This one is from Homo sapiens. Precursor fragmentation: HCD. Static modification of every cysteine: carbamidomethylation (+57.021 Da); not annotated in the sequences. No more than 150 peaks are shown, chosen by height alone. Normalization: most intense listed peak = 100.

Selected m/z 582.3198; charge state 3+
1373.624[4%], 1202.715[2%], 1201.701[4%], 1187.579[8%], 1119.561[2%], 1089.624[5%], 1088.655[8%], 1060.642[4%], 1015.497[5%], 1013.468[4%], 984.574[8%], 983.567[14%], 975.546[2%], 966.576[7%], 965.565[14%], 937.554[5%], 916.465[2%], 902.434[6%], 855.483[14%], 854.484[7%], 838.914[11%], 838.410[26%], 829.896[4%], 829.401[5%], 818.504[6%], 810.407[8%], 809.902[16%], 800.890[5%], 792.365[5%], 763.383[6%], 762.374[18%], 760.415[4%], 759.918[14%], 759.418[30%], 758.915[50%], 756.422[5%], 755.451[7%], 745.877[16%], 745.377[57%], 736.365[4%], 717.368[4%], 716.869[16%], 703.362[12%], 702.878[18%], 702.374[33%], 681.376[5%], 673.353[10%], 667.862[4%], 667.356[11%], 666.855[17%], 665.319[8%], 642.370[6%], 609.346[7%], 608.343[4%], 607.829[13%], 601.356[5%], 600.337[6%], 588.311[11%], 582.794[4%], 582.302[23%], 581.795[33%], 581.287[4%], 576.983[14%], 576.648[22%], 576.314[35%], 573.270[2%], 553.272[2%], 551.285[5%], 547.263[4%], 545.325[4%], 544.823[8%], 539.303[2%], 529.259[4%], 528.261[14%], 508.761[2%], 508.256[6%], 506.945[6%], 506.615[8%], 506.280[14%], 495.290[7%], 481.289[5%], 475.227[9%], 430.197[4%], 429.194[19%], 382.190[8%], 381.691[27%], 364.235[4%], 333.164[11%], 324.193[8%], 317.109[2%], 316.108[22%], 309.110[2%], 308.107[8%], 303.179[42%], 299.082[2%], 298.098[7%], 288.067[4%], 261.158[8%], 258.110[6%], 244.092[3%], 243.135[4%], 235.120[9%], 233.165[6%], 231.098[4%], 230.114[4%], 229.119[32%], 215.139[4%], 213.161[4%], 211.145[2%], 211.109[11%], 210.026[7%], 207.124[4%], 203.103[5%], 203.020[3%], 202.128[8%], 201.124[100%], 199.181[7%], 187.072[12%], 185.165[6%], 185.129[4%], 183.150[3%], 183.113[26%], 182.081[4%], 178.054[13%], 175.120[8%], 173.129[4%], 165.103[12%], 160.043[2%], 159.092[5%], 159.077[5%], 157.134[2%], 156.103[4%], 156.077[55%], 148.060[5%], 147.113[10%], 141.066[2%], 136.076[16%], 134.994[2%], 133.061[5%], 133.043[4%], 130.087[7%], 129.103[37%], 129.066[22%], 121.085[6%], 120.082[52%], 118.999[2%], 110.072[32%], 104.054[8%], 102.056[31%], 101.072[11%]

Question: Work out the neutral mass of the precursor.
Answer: Taking the proton mass 1.00728 off the m/z and then multiplying by 3 gives 1743.938 Da.

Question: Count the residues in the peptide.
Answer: Its length is 15 residues.

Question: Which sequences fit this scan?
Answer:
1. EVLAGRPLFPHVLCH 0.99

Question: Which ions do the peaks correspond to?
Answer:
101.072,internal-AG-CO
102.056,a1
110.072,imm. H
120.082,imm. F
121.085,imm. F iso1
129.066,internal-AG
133.043,imm. C(cam)
156.077,y1
157.134,internal-LA-CO
183.150,internal-PL-CO
185.129,internal-LA
185.165,internal-VL-CO
201.124,a2
202.128,a2 iso1
207.124,internal-PH-CO
211.109,b2-H2O
211.145,internal-PL
213.161,internal-VL
229.119,b2
233.165,internal-LF-CO
235.120,internal-PH
261.158,internal-LF
298.098,y2-H2O
316.108,y2
317.109,y2 iso1
324.193,b3-H2O
333.164,y5++
381.691,y6++
382.190,internal-FPH
429.194,y3
430.197,y3 iso1
506.280,y13+++
506.615,y13+++ iso1
506.945,y13+++ iso2
528.261,y4
539.303,y14+++
576.314,p-H2O+++
576.648,p-H2O+++ iso1
576.983,p-H2O+++ iso2
600.337,b11-H2O++
609.346,b11++
665.319,y5
666.855,y11++
667.356,y11++ iso1
667.862,y11++ iso2
702.374,y12++
702.878,y12++ iso1
758.915,y13++
759.418,y13++ iso1
759.918,y13++ iso2
760.415,y13++ iso3
762.374,y6
763.383,y6 iso1
965.565,b9-H2O
966.576,b9-H2O iso1
983.567,b9
984.574,b9 iso1